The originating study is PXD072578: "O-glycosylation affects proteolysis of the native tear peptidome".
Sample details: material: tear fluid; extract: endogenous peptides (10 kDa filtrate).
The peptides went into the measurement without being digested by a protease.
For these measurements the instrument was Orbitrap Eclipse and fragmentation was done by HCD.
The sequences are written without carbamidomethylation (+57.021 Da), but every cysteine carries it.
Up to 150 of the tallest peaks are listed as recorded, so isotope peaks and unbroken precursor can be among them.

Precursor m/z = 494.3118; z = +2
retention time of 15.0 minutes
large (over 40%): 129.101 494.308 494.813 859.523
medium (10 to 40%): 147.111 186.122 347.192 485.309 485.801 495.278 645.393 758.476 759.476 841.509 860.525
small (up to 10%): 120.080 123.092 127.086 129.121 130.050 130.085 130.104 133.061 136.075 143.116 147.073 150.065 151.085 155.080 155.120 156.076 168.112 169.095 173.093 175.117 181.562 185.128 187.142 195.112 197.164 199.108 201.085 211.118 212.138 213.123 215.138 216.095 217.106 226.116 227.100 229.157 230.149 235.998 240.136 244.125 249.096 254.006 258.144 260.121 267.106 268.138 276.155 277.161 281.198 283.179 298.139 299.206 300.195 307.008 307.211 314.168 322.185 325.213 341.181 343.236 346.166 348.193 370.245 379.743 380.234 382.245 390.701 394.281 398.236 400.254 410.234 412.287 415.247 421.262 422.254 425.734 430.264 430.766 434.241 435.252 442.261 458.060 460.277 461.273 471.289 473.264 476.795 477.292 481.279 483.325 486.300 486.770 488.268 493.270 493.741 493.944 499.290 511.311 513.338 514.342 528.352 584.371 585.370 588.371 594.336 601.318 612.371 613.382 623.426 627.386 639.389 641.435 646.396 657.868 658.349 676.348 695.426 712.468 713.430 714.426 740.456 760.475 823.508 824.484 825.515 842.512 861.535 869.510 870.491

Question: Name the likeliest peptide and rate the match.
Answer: KTLGKIAEK 99%

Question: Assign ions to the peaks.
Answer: 147.111 [y1], 276.155 [y2], 347.192 [y3], 460.277 [y4], 588.371 [y5], 645.393 [y6], 758.476 [y7], 379.743 [y7++], 859.523 [y8], 430.264 [y8++], 230.149 [b2], 343.236 [b3], 400.254 [b4], 528.352 [b5], 641.435 [b6], 712.468 [b7], 841.509 [b8], 421.262 [b8++], 129.101 [y1-H2O], 130.085 [y1-NH3], 258.144 [y2-H2O], 442.261 [y4-H2O], 627.386 [y6-H2O], 740.456 [y7-H2O], 212.138 [b2-H2O], 213.123 [b2-NH3], 382.245 [b4-H2O], 623.426 [b6-H2O], 823.508 [b8-H2O], 824.484 [b8-NH3], 485.309 [precursor-H2O++], 485.801 [precursor-NH3++], 173.093 [internal AE-CO], 185.128 [internal IA], 186.122 [internal GK], 187.142 [internal TL-CO], 201.085 [internal AE], 215.138 [internal TL], 299.206 [internal LGK], 314.168 [internal IAE], 370.245 [internal GKIA], 412.287 [internal LGKI], 348.193 [y3 iso1], 430.766 [y8++ iso1], 486.300 [precursor-NH3++ iso1], 646.396 [y6 iso1], 759.476 [y7 iso1], 760.475 [y7 iso2], 842.512 [b8 iso1], 860.525 [y8 iso1], 861.535 [y8 iso2]

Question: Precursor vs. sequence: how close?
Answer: A theoretical m/z of 494.3135 puts the error at -3.4 ppm.

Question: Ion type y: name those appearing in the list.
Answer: y1, y2, y3, y4, y5, y6, y7 and y8.

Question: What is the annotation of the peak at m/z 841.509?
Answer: Ion b8 is the peak at m/z 841.509: the first 8 residues (KTLGKIAE), charge 1+.

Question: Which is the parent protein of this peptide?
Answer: Secretoglobin family 1D member 1 (SCGB1D1, O95968), residues 79 to 87.